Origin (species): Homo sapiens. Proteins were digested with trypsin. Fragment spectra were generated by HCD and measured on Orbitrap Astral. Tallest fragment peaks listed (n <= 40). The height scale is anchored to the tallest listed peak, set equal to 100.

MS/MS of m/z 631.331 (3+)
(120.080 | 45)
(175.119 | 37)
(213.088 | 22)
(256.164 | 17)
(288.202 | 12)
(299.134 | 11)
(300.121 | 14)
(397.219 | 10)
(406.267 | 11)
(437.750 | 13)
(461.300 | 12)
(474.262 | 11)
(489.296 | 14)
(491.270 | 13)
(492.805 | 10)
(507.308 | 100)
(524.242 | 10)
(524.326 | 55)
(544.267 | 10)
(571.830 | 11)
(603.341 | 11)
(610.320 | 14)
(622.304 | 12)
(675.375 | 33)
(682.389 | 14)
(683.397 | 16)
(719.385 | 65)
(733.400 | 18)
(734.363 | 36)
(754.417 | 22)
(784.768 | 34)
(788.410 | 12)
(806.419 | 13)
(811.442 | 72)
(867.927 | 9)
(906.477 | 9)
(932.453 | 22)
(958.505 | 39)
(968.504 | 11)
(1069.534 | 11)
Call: [TMTpro]-TTPDSQFGTEHVLR
Estimated confidence: 0.99
Lower-ranked matches: none
Formula: C76[13C]7H131N21[15N]2O27; Share of listed intensity explained: 59%; Bond coverage: 10 of 13; Measured neutral mass: 1890.971 Da; Termini: one end was not made by the enzyme
Peak labels: 120.080: immonium F, 175.119: y(1), 213.088: internal-PD, 288.202: y(2), 397.219: y(7)-H2O(2+), 406.267: b(1), 489.296: b(2)-H2O, 507.308: b(2), 524.326: y(4), 719.385: b(4), 754.417: y(6), 788.410: b(5)-H2O, 806.419: b(5), 811.442: y(7), 958.505: y(8), 1069.534: y(9)-NH3